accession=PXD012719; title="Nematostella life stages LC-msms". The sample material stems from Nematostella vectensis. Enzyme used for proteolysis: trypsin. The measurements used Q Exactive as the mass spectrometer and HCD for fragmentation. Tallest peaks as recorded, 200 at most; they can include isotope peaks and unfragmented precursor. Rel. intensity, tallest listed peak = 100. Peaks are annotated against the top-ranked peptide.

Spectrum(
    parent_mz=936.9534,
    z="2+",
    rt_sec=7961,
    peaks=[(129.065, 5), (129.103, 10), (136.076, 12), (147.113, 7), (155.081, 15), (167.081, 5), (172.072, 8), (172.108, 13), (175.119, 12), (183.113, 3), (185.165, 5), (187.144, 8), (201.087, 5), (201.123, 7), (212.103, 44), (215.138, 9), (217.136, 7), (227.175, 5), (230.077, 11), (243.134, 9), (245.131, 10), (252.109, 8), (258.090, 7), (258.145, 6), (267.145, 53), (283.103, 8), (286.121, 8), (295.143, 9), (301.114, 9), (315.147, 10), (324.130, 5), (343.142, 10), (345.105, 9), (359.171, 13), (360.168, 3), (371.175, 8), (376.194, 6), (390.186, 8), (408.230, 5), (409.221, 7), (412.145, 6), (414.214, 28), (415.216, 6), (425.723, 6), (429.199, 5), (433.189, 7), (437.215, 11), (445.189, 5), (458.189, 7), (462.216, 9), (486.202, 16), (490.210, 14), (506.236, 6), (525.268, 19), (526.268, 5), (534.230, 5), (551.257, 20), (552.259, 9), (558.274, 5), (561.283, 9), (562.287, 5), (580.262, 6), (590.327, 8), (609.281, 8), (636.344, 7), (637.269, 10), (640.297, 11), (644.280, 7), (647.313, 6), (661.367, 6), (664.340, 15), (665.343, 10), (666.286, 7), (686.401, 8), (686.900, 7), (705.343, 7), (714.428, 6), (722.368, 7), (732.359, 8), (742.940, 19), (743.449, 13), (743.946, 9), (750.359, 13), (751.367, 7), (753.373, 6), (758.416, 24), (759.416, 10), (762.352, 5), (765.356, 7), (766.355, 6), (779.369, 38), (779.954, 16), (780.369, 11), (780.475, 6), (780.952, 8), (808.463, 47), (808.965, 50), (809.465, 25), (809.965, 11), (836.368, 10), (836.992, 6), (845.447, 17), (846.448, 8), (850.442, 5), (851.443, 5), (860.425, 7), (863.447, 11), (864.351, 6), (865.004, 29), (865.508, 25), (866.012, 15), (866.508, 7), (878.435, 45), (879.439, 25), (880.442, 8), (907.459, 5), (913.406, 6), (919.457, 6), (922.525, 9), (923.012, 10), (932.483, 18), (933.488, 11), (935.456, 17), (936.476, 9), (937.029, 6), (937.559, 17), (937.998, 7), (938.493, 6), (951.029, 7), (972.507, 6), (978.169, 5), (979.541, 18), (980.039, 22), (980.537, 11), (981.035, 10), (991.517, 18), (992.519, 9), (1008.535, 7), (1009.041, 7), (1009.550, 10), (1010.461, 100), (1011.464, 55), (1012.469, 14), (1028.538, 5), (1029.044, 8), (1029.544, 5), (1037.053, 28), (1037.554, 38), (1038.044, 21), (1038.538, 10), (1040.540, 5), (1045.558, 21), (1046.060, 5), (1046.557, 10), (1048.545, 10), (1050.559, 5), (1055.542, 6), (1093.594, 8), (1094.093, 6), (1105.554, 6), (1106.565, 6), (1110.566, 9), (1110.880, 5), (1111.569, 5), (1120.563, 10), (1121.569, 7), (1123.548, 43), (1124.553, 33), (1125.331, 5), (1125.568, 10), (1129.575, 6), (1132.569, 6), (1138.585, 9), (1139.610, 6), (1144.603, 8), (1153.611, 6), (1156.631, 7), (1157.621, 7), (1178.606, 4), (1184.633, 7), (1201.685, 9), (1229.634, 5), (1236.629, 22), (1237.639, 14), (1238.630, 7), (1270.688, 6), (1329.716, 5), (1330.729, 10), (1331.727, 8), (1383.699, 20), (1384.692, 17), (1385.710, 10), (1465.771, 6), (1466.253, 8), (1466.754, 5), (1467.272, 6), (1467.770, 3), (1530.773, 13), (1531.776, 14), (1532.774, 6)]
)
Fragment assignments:
* 147.113 = y1 +K
* 525.268 = y4 +SYQ
* 640.297 = y5 +D
* 753.373 = y6 +I
* 913.406 = y7 +C(cam)
* 1010.461 = y8 +P
* 1123.548 = y9 +L
* 1236.629 = y10 +I
* 1383.699 = y11 +F
* 1530.773 = y12 +F
* 155.081 = b2 +GP
* 212.103 = b3 +G
* 343.142 = b4 +M
* 490.210 = b5 +F
* 637.269 = b6 +F
* 750.359 = b7 +I
* 863.447 = b8 +L
* 129.103 = y1-H2O
* 258.145 = y2-NH3
* 732.359 = b7-H2O
* 845.447 = b8-H2O
* 315.147 = a4
* 462.216 = a5
* 609.281 = a6
* 722.368 = a7
* 286.121 = int. PGM
* 371.175 = int. LPC(cam)
* 408.230 = int. FFI
* 433.189 = int. PGMF
* 486.202 = int. PC(cam)ID
* 580.262 = int. PGMFF
* 136.076 = immonium Y
* 526.268 = y4 isotope
* 751.367 = b7 isotope
* 846.448 = b8-H2O isotope
* 1011.464 = y8 isotope
* 1012.469 = y8 2nd isotope
* 1124.553 = y9 isotope
* 1237.639 = y10 isotope
* 1384.692 = y11 isotope
* 1531.776 = y12 isotope
* 1532.774 = y12 2nd isotope
Possible peptides:
#1 GPGMFFILPC(cam)IDSYQK (near certain)
Elemental formula: C87H129N19O23S2 | Theoretical neutral mass: 1871.8950 Da | Matched intensity: 29% | From protein: Band 7 domain-containing protein (NEMVEDRAFT_v1g98373, A7RZ14) | Organism: Nematostella vectensis | Precursor neutral mass: 1871.892 Da | Order taken from the database: G1-P2, S13-Q15